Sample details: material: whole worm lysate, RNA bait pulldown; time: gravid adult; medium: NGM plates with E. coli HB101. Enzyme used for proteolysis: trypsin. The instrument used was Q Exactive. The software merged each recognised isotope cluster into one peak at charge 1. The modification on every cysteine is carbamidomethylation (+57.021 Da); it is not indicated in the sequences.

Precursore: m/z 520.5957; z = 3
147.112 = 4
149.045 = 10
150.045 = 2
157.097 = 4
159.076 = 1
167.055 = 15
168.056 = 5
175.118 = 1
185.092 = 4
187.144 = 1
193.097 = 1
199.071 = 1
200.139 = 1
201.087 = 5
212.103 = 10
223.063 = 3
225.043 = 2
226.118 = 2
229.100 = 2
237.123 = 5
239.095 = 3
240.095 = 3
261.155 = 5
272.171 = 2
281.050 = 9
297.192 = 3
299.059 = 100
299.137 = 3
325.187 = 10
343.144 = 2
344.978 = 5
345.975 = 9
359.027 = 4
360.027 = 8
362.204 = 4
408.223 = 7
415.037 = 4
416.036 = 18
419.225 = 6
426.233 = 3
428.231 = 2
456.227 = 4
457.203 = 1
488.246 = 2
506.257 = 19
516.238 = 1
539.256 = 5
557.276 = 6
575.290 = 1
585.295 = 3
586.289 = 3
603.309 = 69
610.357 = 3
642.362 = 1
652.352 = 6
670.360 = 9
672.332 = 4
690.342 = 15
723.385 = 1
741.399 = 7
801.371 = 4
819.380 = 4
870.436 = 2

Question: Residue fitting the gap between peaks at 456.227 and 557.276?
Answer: The two peaks differ by 101.049; this matches threonine (T), residue mass 101.048.

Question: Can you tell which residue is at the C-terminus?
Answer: K, lysine.

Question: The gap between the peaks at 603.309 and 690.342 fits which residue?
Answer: Observed difference: 87.033. Matching residue: serine (S). Residue mass: 87.032.

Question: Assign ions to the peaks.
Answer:
m/z 147.11: y(1) +K
m/z 261.16: y(2) +N
m/z 362.20: y(3) +T
m/z 419.23: y(4) +G
m/z 506.26: y(5) +S
m/z 603.31: y(6) +P
m/z 690.34: y(7) +S
m/z 819.38: y(8) +E
m/z 229.10: b(2) +MP
m/z 343.14: b(3) +N
m/z 456.23: b(4) +I
m/z 557.28: b(5) +T
m/z 670.36: b(6) +L
m/z 741.40: b(7) +A
m/z 870.44: b(8) +E
m/z 488.25: y(5)-18
m/z 585.30: y(6)-18
m/z 586.29: y(6)-17
m/z 672.33: y(7)-18
m/z 801.37: y(8)-18
m/z 652.35: b(6)-18
m/z 723.39: b(7)-18
m/z 428.23: a(4)
m/z 642.36: a(6)
m/z 157.10: internal SP-28
m/z 159.08: internal GT
m/z 185.09: internal SP
m/z 201.09: internal AE
m/z 212.10: internal PN
m/z 325.19: internal PNI
m/z 426.23: internal PNIT
m/z 457.20: internal PSGTN
m/z 610.36: internal PNITLA

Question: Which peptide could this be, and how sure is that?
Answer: {"MPNITLAESPSGTNK": 0.99}

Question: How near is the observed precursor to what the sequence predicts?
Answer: -0.5 ppm, based on a calculated m/z of 520.5960.